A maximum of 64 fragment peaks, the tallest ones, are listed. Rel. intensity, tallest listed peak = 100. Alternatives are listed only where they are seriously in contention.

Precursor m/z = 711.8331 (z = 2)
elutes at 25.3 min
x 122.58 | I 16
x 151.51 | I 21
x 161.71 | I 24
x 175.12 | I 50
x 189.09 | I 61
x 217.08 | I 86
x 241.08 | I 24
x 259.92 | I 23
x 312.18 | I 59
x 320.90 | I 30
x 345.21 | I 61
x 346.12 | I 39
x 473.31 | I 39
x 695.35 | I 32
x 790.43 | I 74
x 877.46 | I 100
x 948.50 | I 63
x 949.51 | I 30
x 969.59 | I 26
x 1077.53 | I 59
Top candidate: SEEEASSTEKPTK, 0.99
PTMs: none; Chemical formula: C57H95N15O27; Precursor error: -0.4 ppm; Backbone bonds with an ion: 7 of 12; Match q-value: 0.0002; Protein match: Nucleolar protein 12 (NOL12, Q9UGY1); Taxon: Homo sapiens; Measured neutral mass: 1421.652 Da; Stretches of unproven order: S1-E2, S7-E9, P11-K13
Fragment annotation:
  877.46 y8
  217.08 b2
  790.43 y7
  948.50 y9
  189.09 a2
  345.21 y3
  1077.53 y10
  346.12 b3
  473.31 y4

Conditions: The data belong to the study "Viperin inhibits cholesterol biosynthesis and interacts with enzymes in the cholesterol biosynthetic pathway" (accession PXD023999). Source species: Homo sapiens. The study asks how the antiviral protein viperin affects cholesterol biosynthesis and which proteins it binds. FLAG-tagged viperin or empty vector was expressed in HEK293T cells, and anti-FLAG immunoprecipitates were analysed by label-free proteomics in triplicate to define the viperin interactome. The sample: strain: HEK293T; material: cells; genotype: 3x-FLAG-viperin overexpression; treatment: anti-FLAG pull-down; extract: anti-FLAG immunoprecipitation. Enzyme used for proteolysis: trypsin. Precursors were fragmented using HCD; instrument: Orbitrap Fusion.